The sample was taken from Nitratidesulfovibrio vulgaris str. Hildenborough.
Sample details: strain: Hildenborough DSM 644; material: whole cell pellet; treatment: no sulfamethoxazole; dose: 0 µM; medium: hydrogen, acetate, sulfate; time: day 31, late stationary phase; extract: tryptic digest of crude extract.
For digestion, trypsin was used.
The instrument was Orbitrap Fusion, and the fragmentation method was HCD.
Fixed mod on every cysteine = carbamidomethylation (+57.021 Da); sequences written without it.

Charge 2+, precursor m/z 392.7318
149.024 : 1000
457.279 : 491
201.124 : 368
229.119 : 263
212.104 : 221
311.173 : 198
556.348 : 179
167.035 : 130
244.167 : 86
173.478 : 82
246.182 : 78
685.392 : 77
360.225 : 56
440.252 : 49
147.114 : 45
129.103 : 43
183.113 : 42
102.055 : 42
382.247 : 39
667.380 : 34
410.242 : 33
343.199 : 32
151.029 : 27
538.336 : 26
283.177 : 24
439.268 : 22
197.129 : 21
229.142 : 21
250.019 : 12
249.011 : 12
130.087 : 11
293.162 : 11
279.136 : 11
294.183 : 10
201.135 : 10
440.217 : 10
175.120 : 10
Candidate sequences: {"VEVPNVK": 0.99}
Mods: none
Monoisotopic mass: 783.4491 Da
Explained intensity: 60%
Bond coverage: 6 of 6
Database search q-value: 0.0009
Protein: Alanine--tRNA ligase (alaS, P61700)
Taxon: Nitratidesulfovibrio vulgaris
Measured neutral mass: 783.449 Da
Fragment annotation: 147.114 (y1+) | 246.182 (y2+) | 360.225 (y3+) | 457.279 (y4+) | 229.142 (y4++) | 556.348 (y5+) | 685.392 (y6+) | 343.199 (y6++) | 229.119 (b2+) | 129.103 (y1-H2O+) | 130.087 (y1-NH3+) | 439.268 (y4-H2O+) | 440.252 (y4-NH3+) | 667.380 (y6-H2O+) | 201.124 (a2+) | 197.129 (int VP) | 212.104 (int PN) | 311.173 (int VPN) | 410.242 (int VPNV) | 440.217 (int EVPN) | 102.055 (imm E)